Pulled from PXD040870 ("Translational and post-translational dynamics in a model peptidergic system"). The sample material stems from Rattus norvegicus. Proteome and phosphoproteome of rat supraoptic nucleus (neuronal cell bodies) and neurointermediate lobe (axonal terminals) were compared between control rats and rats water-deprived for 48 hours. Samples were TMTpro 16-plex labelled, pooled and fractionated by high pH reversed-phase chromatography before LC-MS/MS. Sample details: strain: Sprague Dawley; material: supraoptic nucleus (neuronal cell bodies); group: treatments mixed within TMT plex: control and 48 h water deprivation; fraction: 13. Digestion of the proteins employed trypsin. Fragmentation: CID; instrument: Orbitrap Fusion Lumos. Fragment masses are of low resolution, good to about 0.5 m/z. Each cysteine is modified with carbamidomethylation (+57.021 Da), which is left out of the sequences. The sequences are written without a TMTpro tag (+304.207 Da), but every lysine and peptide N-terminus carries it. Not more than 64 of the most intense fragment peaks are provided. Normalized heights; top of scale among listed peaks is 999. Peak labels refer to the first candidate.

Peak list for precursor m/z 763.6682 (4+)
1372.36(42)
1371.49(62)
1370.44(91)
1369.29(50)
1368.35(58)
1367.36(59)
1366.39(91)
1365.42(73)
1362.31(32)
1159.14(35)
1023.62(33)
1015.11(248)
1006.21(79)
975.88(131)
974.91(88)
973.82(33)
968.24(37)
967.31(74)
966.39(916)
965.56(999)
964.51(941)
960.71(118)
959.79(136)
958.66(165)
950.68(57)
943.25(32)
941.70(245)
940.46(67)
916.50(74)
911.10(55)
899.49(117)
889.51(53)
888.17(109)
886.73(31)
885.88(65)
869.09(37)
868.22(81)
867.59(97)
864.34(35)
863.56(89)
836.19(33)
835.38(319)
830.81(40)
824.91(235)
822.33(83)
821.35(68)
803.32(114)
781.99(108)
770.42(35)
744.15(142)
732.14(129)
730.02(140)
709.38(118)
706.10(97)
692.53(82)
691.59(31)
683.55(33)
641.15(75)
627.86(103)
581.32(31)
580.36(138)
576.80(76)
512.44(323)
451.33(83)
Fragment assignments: 451.33 -> y1; 512.44 -> b4 2+; 576.80 -> b5 2+; 580.36 -> y2; 581.32 -> y2 13C; 627.86 -> y5 2+; 692.53 -> y6 2+ or y3-NH3; 706.10 -> b7 2+; 709.38 -> y3; 744.15 -> b11 3+; 770.42 -> b8 2+; 781.99 -> b12 3+; 822.33 -> y4; 824.91 -> b13 3+; 835.38 -> b9 2+; 899.49 -> b10 2+; 941.70 -> y10-H2O 2+; 950.68 -> y10 2+; 1015.11 -> y11 2+; 1023.62 -> b4
Leading candidate: NKGDEEEEEEKLEEK
Confidence: confident
PTMs: only the fixed ones | Molecular formula: C106[13C]28H219N23[15N]8O47 | Source protein: Calnexin (Canx, P35565) | Taxon: Rattus norvegicus